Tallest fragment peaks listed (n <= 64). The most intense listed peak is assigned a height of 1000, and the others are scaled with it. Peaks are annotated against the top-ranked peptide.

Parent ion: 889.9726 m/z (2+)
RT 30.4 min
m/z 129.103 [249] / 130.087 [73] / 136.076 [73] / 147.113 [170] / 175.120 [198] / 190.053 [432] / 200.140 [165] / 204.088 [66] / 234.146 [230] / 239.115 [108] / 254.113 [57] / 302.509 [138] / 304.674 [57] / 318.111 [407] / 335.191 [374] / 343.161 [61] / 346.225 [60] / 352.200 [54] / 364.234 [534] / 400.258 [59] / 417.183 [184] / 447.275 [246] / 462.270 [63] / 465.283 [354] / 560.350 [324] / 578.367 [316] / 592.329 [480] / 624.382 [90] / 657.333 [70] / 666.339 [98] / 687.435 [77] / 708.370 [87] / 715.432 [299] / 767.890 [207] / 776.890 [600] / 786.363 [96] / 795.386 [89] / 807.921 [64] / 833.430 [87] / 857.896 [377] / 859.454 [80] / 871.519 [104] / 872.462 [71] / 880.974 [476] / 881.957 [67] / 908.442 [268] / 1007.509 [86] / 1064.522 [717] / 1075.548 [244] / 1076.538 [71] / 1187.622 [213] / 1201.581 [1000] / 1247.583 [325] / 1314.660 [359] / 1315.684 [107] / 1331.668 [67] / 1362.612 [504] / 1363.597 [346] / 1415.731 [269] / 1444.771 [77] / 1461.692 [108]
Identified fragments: {"129.10": "y1-H2O", "130.09": "y1-NH3", "147.11": "y1", "234.15": "y2", "239.12": "internal HT", "335.19": "y3", "346.23": "b3-H2O", "352.20": "internal LHT", "364.23": "b3", "447.28": "b4-H2O", "465.28": "b4", "560.35": "b5-H2O", "578.37": "b5", "592.33": "y6", "657.33": "b13-H2O++", "666.34": "b13++", "687.44": "a6", "708.37": "y14++", "715.43": "b6", "767.89": "y15-H2O++", "776.89": "y15++", "807.92": "b16-H2O++", "833.43": "y16++", "871.52": "b8", "880.97": "parent-H2O++", "908.44": "y9", "1007.51": "y10", "1064.52": "y11", "1187.62": "b11", "1201.58": "y12", "1314.66": "y13", "1331.67": "b13", "1415.73": "y14", "1444.77": "b14"}
Peptide call: LLHTLHGVNSDSGLTSK (99%)
Modified residues: none | Intensity explained: 66% | Precursor neutral mass: 1777.931 Da | Stretches of unproven order: N9-D11, S12-G13

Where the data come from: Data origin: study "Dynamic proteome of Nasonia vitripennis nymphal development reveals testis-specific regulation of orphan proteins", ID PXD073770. Source species: Nasonia vitripennis. For digestion, trypsin was used. Data acquired on Q Exactive HF.